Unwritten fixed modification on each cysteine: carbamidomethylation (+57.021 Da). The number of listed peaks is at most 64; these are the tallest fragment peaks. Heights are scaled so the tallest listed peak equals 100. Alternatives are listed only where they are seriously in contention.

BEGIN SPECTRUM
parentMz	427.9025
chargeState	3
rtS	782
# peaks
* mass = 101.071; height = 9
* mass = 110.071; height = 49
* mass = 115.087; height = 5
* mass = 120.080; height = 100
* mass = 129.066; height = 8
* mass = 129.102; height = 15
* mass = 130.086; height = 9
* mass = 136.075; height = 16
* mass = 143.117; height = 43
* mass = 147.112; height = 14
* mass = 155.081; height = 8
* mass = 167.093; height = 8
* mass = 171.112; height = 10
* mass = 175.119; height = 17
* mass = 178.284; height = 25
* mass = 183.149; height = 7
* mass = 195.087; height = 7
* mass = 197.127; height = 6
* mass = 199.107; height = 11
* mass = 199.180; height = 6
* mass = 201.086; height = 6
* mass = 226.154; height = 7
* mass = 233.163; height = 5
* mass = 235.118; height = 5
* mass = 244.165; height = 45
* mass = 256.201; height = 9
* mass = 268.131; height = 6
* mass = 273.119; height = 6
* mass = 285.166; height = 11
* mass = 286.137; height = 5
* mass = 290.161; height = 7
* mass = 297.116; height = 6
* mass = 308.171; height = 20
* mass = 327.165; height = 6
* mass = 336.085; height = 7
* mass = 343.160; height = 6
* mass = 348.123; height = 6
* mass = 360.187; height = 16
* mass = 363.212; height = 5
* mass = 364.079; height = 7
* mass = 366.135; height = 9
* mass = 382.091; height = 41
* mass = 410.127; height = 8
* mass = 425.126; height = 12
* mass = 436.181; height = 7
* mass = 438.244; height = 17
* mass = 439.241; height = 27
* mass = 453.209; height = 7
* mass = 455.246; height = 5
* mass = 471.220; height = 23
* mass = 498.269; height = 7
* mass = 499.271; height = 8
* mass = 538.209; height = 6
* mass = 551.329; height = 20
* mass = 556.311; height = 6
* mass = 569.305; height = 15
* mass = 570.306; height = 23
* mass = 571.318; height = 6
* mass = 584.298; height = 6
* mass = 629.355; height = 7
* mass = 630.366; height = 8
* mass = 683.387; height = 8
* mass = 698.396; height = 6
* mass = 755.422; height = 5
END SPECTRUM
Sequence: PTSGQLFLGHPK
Reliability: 99%
Formula: C59H92N16O16 | Matched intensity: 46% | Bond coverage: 9 of 11 | From protein: Plasma alpha-L-fucosidase (FUCA2, Q9BTY2) | Position in protein: 403-414 | Protein's organism: Homo sapiens | Order taken from the database: P1-T2, G9-H10
Ions assigned: 101.071 -> Imm-Q, 110.071 -> Imm-H, 120.080 -> Imm-F, 129.102 -> y(1)-H2O+, 130.086 -> y(1)-NH3+, 147.112 -> y(1)+, 171.112 -> a(2)+, 199.107 -> b(2)+, 226.154 -> y(2)-H2O+, 244.165 -> y(2)+, 268.131 -> b(3)-H2O+, 273.119 -> int. SGQ, 286.137 -> b(3)+, 308.171 -> int. LGH, 343.160 -> b(4)+, 363.212 -> y(3)-H2O+, 438.244 -> y(4)+, 453.209 -> b(5)-H2O+, 471.220 -> b(5)+, 551.329 -> y(5)+, 584.298 -> b(6)+, 698.396 -> y(6)+

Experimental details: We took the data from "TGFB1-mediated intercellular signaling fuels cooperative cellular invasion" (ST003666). The sample was obtained from Homo sapiens. Sample details: material: conditioned medium; strain: follower subpopulation. Digestion enzyme: trypsin. MS2 spectra: HCD, acquired on Thermo Orbitrap Fusion Lumos Tribrid.